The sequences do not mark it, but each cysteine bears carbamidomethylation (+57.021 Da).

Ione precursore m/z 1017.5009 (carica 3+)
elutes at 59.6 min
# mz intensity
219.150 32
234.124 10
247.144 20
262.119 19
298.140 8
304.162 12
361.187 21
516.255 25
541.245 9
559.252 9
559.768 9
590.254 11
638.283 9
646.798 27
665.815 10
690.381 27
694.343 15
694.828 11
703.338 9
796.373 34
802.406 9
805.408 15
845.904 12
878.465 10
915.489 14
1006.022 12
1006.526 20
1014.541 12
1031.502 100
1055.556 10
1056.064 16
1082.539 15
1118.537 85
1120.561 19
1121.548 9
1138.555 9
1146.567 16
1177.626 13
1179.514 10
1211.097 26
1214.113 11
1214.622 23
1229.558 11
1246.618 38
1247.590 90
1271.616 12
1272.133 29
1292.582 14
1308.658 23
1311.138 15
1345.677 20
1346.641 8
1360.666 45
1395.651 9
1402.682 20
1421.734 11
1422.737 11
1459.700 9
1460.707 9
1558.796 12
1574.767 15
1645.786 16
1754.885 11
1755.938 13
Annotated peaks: no ion series assigned
Top candidate: no peptide assigned
Precursor neutral mass: 3049.481 Da

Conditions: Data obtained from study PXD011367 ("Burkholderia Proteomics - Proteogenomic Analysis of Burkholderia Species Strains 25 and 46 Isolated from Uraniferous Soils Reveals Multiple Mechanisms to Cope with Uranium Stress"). Sample origin: Burkholderia sp. H5.7(2011). Experimental condition: strain: SRS-46; genome: SAMN08567954; material: cells; treatment: untreated (no uranium); dose: 0 µM uranium; time: 1 day; medium: 4 M medium with 0.04% yeast extract. enzyme=trypsin. Data acquired on Q Exactive.